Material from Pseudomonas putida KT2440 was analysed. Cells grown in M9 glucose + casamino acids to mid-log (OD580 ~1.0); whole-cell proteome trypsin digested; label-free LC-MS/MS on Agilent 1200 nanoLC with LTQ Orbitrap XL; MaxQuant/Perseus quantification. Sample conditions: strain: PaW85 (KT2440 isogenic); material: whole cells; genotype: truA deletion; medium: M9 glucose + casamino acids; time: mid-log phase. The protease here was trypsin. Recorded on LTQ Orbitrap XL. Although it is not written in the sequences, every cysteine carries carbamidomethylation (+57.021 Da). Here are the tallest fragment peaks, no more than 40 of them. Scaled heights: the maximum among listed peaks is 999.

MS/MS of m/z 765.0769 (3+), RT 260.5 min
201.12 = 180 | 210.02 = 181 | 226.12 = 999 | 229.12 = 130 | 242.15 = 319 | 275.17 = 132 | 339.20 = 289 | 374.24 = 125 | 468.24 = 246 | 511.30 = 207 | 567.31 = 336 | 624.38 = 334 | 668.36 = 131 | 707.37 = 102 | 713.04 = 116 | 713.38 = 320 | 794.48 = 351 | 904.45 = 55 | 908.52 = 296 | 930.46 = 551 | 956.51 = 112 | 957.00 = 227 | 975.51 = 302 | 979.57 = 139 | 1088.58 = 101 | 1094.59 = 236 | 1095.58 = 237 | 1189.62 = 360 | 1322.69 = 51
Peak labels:
ion	m/z
y3	275.17
y4	374.24
y5	511.30
y6	624.38
y8	794.48
y9	908.52
y10	979.57
y11	1094.59
y13	1322.69
y18++	956.51
y20+++	713.04
y2-NH3	201.12
internal PQI	339.20
internal PQIE	468.24
internal PQIEV	567.31
internal PQIEVT	668.36
y18++ isotope	957.00
y11 isotope	1095.58
Putative peptide: GVPQIEVTFDIDANGILHVGAK
ID confidence: 90%
Mods: none
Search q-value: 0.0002
Protein: Chaperone protein DnaK (dnaK, Q88DU2)
Stretches of unproven order: G1-V2, P3-Q4, I5-F9, D10-I11, G15-I16, G20-K22